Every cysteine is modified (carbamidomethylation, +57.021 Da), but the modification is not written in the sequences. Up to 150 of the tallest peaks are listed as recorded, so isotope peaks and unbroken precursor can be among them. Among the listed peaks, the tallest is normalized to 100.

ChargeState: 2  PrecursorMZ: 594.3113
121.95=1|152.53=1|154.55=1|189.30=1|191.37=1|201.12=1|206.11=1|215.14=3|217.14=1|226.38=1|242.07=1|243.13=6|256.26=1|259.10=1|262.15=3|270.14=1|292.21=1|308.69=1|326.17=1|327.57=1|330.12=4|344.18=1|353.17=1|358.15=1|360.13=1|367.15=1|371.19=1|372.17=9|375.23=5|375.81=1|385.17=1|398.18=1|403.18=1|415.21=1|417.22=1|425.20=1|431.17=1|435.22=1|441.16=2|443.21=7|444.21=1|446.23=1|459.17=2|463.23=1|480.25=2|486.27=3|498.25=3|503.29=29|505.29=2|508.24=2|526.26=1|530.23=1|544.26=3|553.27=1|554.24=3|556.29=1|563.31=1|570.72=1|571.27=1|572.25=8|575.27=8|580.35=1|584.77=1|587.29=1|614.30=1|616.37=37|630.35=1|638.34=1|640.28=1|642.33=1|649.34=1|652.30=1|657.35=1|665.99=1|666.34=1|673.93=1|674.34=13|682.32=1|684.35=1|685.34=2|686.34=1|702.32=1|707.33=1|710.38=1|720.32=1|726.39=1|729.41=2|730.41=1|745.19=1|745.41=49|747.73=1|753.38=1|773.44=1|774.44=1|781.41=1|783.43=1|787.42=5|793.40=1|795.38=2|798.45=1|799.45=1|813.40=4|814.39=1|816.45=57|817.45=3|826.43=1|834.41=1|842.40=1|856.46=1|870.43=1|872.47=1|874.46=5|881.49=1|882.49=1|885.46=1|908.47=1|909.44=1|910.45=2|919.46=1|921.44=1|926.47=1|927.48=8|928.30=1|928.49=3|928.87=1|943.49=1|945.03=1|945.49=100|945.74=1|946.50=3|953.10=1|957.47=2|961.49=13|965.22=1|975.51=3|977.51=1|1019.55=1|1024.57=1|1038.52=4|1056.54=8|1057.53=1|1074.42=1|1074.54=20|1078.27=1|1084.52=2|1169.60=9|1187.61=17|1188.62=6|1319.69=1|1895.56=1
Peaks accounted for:
- a2, 215.14
- b2, 243.13
- y2, 262.15
- y5(2+), 308.69
- internal EEA, 330.12
- a3, 344.18
- internal EIQ, 371.19
- b3, 372.17
- y3, 375.23
- b4-H2O, 425.20
- b4, 443.21
- b4+i, 444.21
- internal EEAE, 459.17
- y4-NH3, 486.27
- y4, 503.29
- a5, 544.26
- b5-H2O, 554.24
- b5, 572.25
- y5, 616.37
- b6, 685.34
- b6+i, 686.34
- y6, 745.41
- b7-H2O, 795.38
- y7-H2O, 798.45
- y7-H2O+i, 799.45
- b7, 813.40
- y7, 816.45
- y7+i, 817.45
- b8-H2O, 908.47
- b8-NH3, 909.44
- b8, 926.47
- y8-H2O, 927.48
- y8-H2O+i, 928.49
- y8, 945.49
- y8+i, 946.50
- y9-H2O, 1056.54
- y9, 1074.54
- precursor, 1187.61
- precursor+i, 1188.62
Proposed peptide: LEEAEIQLSR (prob. 0.99)
Modified residues: none
Chemical formula: C50H86N14O19
Error: -9.5 ppm
Intensity explained: 74%
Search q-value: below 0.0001
Neutral mass: 1186.608 Da
Residues the ladder does not order: S9-R10

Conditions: Biological source: Periconia digitata. Sample details: strain: Y3 (CNCM I-4278); material: mycelium. The protease here was trypsin. The data come from timsTOF Pro.